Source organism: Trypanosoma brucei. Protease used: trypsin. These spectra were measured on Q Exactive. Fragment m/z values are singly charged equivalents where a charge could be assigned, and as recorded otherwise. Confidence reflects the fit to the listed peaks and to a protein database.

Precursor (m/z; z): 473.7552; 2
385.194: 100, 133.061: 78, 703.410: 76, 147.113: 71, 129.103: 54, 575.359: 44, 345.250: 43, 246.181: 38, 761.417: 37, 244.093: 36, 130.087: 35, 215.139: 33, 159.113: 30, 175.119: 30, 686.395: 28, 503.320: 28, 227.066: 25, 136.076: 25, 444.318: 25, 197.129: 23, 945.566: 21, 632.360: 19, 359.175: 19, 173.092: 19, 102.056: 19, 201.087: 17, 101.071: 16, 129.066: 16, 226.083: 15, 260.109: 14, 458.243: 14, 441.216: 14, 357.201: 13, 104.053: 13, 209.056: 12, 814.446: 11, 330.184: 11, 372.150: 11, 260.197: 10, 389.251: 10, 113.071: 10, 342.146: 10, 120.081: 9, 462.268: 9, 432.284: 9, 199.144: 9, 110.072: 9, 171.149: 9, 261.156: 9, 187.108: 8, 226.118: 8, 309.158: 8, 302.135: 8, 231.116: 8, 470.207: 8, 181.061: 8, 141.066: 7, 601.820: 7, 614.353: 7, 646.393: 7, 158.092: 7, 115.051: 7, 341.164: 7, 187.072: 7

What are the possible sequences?
DQQMVVVK, 99%

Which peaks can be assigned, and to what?
m/z 101.071: Q immonium
m/z 104.053: M immonium
m/z 129.103: y1-18
m/z 130.087: y1-17
m/z 147.113: y1
m/z 226.083: b2-18
m/z 227.066: b2-17
m/z 244.093: b2
m/z 246.181: y2
m/z 330.184: internal MVV
m/z 345.250: y3
m/z 359.175: internal QMV
m/z 372.150: b3
m/z 444.318: y4
m/z 458.243: internal QMVV
m/z 575.359: y5
m/z 686.395: y6-17
m/z 814.446: y7-17

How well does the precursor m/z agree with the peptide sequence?
The theoretical m/z is 473.7550, which gives an error of +0.5 ppm.

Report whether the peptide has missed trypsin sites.
Zero missed sites.

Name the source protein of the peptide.
DNA/RNA-binding protein Alba-like domain-containing protein (Tb11.02.2040, Q385X1), residues 60 to 67.